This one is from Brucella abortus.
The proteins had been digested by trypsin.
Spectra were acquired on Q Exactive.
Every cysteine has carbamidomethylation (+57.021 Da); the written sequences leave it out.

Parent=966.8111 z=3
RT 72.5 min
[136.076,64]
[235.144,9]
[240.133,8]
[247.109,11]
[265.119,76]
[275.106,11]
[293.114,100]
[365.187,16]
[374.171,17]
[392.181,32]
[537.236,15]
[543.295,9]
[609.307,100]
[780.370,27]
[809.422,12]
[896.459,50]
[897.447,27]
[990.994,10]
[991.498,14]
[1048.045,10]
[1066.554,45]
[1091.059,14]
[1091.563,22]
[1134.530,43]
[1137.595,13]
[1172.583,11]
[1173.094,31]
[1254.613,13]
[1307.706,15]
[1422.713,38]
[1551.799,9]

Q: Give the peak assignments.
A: 365.187 = y3 +SMK; 609.307 = y5 +PF; 809.422 = y7 +SL; 896.459 = y8 +S; 1066.554 = y10 +GI; 1137.595 = y11 +A; 1307.706 = y13 +GL; 1422.713 = y14 +N[Deamidated]; 990.994 = y19 2+; 1091.059 = y21 2+ +SL; 1172.583 = y22 2+ +Y; 293.114 = b2 +EY; 392.181 = b3 +V; 275.106 = b2-H2O; 374.171 = b3-H2O; 537.236 = b4-H2O; 265.119 = a2; 136.076 = imm. Y; 991.498 = y19 2+ isotope; 1091.563 = y21 2+ isotope

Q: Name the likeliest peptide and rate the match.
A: {"EYVYYSLTEAEKN[Deamidated]GLAGISSLPFSMK": "probable"}

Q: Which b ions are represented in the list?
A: b2 and b3.

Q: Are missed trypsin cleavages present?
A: missed=1; after K12.

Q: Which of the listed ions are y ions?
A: y3, y5, y7, y8, y10, y11, y13, y14, y19, y21 and y22.

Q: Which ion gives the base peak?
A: m/z 609.307 corresponds to y5, i.e. the last 5 residues (PFSMK), charge 1+.